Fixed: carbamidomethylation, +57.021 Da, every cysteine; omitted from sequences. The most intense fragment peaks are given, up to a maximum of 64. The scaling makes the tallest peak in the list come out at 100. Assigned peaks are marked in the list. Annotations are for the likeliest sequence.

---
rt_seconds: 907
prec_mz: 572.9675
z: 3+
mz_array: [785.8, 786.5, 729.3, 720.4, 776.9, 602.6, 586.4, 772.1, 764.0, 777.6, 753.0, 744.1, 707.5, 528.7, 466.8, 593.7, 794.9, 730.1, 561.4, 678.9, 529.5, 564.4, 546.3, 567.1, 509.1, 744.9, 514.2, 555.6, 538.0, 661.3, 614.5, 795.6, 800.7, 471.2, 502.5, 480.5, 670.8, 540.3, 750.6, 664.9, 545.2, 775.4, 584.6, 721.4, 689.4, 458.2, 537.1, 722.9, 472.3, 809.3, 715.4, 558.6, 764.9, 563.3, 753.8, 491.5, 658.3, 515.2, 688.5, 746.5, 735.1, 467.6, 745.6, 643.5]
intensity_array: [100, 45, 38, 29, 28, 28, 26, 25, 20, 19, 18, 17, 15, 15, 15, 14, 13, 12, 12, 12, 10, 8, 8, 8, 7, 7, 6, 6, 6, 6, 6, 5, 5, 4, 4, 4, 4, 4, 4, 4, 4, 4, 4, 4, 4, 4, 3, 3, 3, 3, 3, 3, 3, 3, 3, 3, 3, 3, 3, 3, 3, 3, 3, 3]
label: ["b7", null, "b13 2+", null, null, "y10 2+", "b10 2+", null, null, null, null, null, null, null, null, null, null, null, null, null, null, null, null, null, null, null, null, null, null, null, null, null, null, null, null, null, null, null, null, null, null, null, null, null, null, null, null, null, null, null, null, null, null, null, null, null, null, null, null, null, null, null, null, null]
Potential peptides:
#1 VLSVDRDRDDNATLK (99%)
Modifications: none
Error: +0.3 ppm
Cleavages seen: 4 of 14
Observed mass: 1715.881 Da

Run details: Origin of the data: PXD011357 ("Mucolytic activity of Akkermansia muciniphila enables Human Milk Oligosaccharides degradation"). Species: Akkermansia muciniphila ATCC BAA-835. Cell pellets lysed in SDS/DTT buffer by sonication; 40 µg protein run on a Bis-Tris gel, each lane cut into 3 slices, in-gel trypsin digestion; nLC-MS/MS on LTQ-Orbitrap XL, MaxQuant label-free quantification. Sample conditions: strain: Muc T (ATCC BAA-835); material: cells; genotype: wild type; medium: basal medium with 0.5% purified mucin; time: 15 h. The proteins underwent trypsin digestion. Tandem mass spectra were obtained by CID. Fragment tolerance: 0.5 m/z.